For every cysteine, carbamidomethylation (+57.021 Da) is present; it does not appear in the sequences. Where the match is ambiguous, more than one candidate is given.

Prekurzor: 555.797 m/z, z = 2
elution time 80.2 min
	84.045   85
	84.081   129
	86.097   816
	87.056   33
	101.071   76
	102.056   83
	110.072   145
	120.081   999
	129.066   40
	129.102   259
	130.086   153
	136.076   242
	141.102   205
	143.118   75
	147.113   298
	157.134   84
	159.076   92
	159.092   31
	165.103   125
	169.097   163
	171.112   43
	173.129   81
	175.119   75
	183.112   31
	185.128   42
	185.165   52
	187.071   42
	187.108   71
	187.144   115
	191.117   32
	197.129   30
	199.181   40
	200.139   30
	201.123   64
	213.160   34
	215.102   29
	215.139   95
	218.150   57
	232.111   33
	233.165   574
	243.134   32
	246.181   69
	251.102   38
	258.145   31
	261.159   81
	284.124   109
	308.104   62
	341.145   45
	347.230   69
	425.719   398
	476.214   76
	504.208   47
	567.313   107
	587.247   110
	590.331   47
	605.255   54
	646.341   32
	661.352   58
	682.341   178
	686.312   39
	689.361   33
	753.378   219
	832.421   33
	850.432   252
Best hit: FLPADGYTVK, confident
Modifications: none
Formula: C53H79N11O15
Backbone bonds with an ion: 7 of 9
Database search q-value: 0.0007
Species: Caenorhabditis elegans
Observed mass: 1109.579 Da
Fragment annotation: Imm-F (120.08), Imm-L/I (86.10), a2 (233.17), y8(2+) (425.72), y1 (147.11), y1-18 (129.10), y8 (850.43), Imm-Y (136.08), y7 (753.38), internal PA-28 (141.10), y6 (682.34), internal PA (169.10), y1-17 (130.09), Imm-K-17 (84.08), internal PAD (284.12), y5 (567.31), internal AD-28 (159.08), internal TV-28 (173.13), b2 (261.16), y3 (347.23), y2 (246.18), internal TV (201.12), internal PADGYT (605.26), internal PADGY (504.21), internal PADG (341.15), internal AD (187.07), y8-18 (832.42), internal TV-18 (183.11)

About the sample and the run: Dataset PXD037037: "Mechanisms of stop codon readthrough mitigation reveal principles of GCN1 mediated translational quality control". The study's record names Caenorhabditis elegans and Homo sapiens. The protease used was trypsin. Mass spectrometer Q Exactive HF, fragmentation HCD.